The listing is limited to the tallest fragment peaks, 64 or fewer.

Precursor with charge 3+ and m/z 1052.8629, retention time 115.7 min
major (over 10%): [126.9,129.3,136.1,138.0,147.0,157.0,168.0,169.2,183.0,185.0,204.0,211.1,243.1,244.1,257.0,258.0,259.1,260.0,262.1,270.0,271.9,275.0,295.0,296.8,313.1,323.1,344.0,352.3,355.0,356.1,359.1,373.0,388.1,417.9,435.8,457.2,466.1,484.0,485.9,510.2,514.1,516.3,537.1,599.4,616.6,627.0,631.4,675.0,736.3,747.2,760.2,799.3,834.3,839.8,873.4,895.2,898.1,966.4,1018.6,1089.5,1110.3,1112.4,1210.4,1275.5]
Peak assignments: 147.0 is y1, 257.0 is y2-H2O, 275.0 is y2, 388.1 is y3, 516.3 is y4, 631.4 is y5, 760.2 is y6, 799.3 is b7, 873.4 is y7
First choice: VNSLTHM[Oxidation]VVIVDENSGESATAILEDQLQK (0.90)
Modifications: oxidation on M7 | Formula: C133H222N36O50S | Theoretical neutral mass: 3155.5656 Da | Error: +0.4 ppm | Intensity explained: 15% | Bonds covered: 8 of 28 | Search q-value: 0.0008 | Protein match: Utrophin (UTRN, P46939) | Residues: 477-505 | Protein's organism: Homo sapiens | Measured neutral mass: 3155.567 Da | Stretches of unproven order: V1-M7, V8-I22

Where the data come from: organism=Homo sapiens. Conditions of this sample: run type: fraction series; material: subcutaneous adipose tissue; fraction: gel slice 1. The peptides come from proteins digested with trypsin. The instrument used was Orbitrap Fusion Lumos. MS2 resolution: low (0.5 m/z tolerance).